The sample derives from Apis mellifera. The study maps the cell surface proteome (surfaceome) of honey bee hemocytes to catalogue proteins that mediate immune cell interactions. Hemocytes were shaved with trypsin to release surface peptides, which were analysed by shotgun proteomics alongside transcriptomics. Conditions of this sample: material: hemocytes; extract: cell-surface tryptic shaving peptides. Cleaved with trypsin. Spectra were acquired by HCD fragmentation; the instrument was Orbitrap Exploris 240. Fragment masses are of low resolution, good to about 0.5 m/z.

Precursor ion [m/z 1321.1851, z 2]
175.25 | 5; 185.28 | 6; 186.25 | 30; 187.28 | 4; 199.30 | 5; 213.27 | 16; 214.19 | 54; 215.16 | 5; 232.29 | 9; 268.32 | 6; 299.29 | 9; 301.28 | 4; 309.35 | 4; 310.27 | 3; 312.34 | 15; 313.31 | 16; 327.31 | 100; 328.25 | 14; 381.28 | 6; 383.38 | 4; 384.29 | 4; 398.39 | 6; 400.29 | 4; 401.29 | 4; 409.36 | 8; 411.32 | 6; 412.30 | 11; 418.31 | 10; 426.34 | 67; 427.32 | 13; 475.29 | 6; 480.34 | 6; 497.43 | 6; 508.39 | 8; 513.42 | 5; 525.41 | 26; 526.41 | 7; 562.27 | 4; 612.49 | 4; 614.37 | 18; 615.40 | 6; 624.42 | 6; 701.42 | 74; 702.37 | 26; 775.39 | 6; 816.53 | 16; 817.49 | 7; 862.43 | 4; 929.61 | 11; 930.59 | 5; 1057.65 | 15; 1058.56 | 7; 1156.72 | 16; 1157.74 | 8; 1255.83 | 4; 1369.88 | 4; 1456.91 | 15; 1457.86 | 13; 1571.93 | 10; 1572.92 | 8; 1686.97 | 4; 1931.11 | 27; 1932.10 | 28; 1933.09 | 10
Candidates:
#1 NVLVVVSPFDDSNVVQIDSPVWGR (99%)
Modified residues: none; Calculated monoisotopic mass: 2640.3548 Da; Precursor mass error: +0.3 ppm; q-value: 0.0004; From protein: Hexamerin 70b (Hex70b, Q6J4Q1); Residues: 615-638; Organism: Apis mellifera; Specificity: one end was not made by the enzyme; Order not shown by the fragments: N1-V2, P8-F9, S12-N13, P20-V21
Marked peaks:
327.31 → b3
701.42 → y6
426.34 → b4
214.19 → b2
186.25 → a2
1932.10 → y17 iso1
1931.11 → y17
525.41 → b5
702.37 → y6 iso1
614.37 → y5
816.53 → y7
1156.72 → y10
1456.91 → y13
1057.65 → y9
427.32 → b4 iso1
1457.86 → y13 iso1
929.61 → y8
1571.93 → y14
418.31 → y3
299.29 → a3
232.29 → y2
508.39 → b5-17
1572.92 → y14 iso1
409.36 → b4-17
1058.56 → y9 iso1
526.41 → b5 iso1
817.49 → y7 iso1
624.42 → b6
615.40 → y5 iso1
398.39 → a4
497.43 → a5
930.59 → y8 iso1
175.25 → y1
1686.97 → y15
401.29 → y3-17
1255.83 → y11
309.35 → b3-18
400.29 → y3-18